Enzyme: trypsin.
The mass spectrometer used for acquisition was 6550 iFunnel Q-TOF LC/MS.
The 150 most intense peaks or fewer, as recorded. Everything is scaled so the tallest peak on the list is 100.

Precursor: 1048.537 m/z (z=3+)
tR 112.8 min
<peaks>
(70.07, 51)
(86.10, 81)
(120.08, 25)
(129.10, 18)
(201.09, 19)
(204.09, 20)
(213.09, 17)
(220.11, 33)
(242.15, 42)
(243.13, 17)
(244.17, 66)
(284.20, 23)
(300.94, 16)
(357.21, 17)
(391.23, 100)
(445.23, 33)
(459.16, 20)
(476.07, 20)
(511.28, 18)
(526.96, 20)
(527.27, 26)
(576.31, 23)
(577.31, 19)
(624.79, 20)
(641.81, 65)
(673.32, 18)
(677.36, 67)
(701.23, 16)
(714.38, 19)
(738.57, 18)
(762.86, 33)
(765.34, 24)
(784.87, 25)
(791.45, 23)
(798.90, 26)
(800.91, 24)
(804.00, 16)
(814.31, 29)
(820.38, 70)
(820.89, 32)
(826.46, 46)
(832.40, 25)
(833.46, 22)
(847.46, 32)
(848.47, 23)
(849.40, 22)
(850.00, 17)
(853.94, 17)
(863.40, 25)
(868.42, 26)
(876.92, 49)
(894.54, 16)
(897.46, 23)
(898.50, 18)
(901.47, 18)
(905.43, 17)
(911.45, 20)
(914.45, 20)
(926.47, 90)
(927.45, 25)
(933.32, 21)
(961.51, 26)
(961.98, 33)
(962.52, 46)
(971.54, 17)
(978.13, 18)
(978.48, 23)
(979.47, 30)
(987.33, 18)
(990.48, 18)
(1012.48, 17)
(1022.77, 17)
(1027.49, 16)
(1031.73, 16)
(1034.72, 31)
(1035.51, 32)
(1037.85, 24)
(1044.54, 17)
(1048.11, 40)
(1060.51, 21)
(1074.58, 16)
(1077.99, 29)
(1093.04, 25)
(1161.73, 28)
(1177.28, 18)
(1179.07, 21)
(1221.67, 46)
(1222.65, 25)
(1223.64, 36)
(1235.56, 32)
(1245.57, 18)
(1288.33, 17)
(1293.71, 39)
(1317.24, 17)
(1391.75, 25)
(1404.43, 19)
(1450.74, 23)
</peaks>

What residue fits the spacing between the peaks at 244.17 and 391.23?
It works out to 147.06, which fits phenylalanine (F) (residue mass 147.07).

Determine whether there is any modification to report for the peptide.
No, nothing to report.

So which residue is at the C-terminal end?
K, lysine.

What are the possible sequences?
LQLDKDLPDEDIEDIVAFLNGLTGQFPK
Assignment confidence: 99%

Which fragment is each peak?
70.07 -> immonium P | 86.10 -> immonium L/I | 120.08 -> immonium F | 129.10 -> y1-H2O | 242.15 -> b2 | 244.17 -> y2 | 284.20 -> IVA internal | 357.21 -> LDK internal | 391.23 -> y3 | 576.31 -> y5 | 641.81 -> b11 2+ | 677.36 -> y6 | 762.86 -> b13 2+ | 820.38 -> b14 2+ | 826.46 -> b7 | 847.46 -> y8 | 848.47 -> y8 isotope | 868.42 -> b15-NH3 2+ | 876.92 -> b15 2+ | 926.47 -> b16 2+ | 961.51 -> y9 | 961.98 -> b17 2+ | 1035.51 -> b18 2+ | 1044.54 -> y19-H2O 2+ | 1074.58 -> y10 | 1221.67 -> y11 | 1391.75 -> y13 | 1450.74 -> b26 2+

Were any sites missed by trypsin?
Yes, 1; the enzyme did not cut after K5.

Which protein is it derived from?
Methylamine utilization protein MauG (MEALZ_2671, G4SY49), residues 292 to 319.

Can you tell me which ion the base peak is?
That's y3 at m/z 391.23, in other words the last 3 residues (FPK), charge 1+.

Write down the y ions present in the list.
y2, y3, y5, y6, y8, y9, y10, y11 and y13.